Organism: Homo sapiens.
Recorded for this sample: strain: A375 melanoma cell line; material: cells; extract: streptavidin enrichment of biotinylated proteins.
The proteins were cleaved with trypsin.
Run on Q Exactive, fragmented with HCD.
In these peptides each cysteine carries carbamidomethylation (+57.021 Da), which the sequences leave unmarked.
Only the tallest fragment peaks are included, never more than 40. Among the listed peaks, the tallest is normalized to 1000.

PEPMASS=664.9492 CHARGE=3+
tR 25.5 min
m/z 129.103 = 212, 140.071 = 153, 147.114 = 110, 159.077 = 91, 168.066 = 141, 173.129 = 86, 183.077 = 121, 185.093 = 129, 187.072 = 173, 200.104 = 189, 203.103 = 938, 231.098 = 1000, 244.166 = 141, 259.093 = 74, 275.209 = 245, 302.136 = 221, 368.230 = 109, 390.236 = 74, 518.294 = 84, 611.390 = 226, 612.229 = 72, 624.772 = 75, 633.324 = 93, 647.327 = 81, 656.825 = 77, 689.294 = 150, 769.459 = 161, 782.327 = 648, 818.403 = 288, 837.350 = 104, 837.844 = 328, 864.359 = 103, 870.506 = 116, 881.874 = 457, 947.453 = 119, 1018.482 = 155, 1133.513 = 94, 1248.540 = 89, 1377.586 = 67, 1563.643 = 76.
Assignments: 147.11 y1 +K, 275.21 y2 +K, 390.24 y3 +D, 518.29 y4 +Q, 633.32 y5 +D, 818.40 y7 +GQ, 947.45 y8 +E, 1018.48 y9 +A, 1133.51 y10 +D, 1248.54 y11 +D, 624.77 y11(2+), 1377.59 y12 +E, 689.29 y12(2+), 1563.64 y14 +GE, 782.33 y14(2+), 881.87 y16(2+) +AQ, 231.10 b2 +TE, 302.14 b3 +A, 129.10 y1-18, 837.35 y15-18(2+), 837.84 y15-17(2+), 203.10 a2, 159.08 internal-GE-28, 187.07 internal-GE, 200.10 internal-AQ, 259.09 internal-EE
ID: TEAQGEEDDAEGQDQDKK
Confidence: 99%
Modified residues: none
Molecular formula: C77H121N23O39
Calculated monoisotopic mass: 1991.8192 Da
Mass error: +3.3 ppm
Intensity explained: 78%
Cleavages seen: 14 of 17
Precursor neutral mass: 1991.826 Da